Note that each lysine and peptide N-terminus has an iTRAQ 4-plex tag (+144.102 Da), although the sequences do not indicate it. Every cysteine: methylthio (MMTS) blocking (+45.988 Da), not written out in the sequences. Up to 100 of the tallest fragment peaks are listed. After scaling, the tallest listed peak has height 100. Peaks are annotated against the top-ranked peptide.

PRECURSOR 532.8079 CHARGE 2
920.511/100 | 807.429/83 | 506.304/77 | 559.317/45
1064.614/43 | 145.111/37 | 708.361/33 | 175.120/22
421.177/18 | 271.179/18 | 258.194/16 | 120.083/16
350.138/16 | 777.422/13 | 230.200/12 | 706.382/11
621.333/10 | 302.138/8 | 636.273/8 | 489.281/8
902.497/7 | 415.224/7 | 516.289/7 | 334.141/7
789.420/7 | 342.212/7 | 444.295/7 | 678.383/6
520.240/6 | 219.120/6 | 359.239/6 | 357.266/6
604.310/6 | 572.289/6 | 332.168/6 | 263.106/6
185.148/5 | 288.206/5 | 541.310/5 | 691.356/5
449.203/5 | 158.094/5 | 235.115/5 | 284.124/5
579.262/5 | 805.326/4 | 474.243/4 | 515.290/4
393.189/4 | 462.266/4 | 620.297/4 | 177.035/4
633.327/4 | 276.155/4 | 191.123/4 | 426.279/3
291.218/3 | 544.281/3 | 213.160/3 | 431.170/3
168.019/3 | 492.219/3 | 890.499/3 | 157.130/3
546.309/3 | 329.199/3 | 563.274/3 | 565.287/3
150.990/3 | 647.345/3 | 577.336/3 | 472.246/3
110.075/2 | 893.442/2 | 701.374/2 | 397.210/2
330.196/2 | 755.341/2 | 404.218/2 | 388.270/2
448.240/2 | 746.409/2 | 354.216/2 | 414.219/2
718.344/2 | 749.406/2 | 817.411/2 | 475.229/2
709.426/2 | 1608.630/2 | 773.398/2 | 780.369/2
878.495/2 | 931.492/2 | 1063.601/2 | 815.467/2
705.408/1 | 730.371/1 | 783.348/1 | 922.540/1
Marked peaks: y7 = 807.429, y4 = 506.304, b4 = 559.317, precursor = 1064.614, y6 = 708.361, y1 = 175.120, y2-NH3 = 271.179, b1 = 258.194, Imm-F = 120.083, b6 = 777.422, a1 = 230.200, b5 = 706.382, y5 = 621.333, y4-NH3 = 489.281, int(DFA) = 334.141, y7-H2O = 789.420, y3-NH3 = 342.212, b3 = 444.295, y3 = 359.239, b2 = 357.266, y5-NH3 = 604.310, y2 = 288.206, b4-H2O = 541.310, int(VSDF) = 449.203, y1-NH3 = 158.094, b3-H2O = 426.279, b7 = 890.499, y7++ = 404.218
Proposed peptides:
1. IVSDFAIR, likely
2. IVSDFALR, long shot
Mass alone cannot separate the I and L versions.

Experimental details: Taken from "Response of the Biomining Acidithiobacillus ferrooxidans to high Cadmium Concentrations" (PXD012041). Sampled organism(s): Acidithiobacillus ferrooxidans ATCC 53993. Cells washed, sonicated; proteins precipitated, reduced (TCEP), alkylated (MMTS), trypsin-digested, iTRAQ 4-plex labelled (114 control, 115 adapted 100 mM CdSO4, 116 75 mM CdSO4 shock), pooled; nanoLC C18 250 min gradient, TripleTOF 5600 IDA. Experimental condition: strain: ATCC 53993; material: cells; itraq mix: control (114), adapted to 100 mM CdSO4 (115), 60 min shock in 75 mM CdSO4 (116). The digesting enzyme was trypsin. The spectra were recorded on TripleTOF 5600.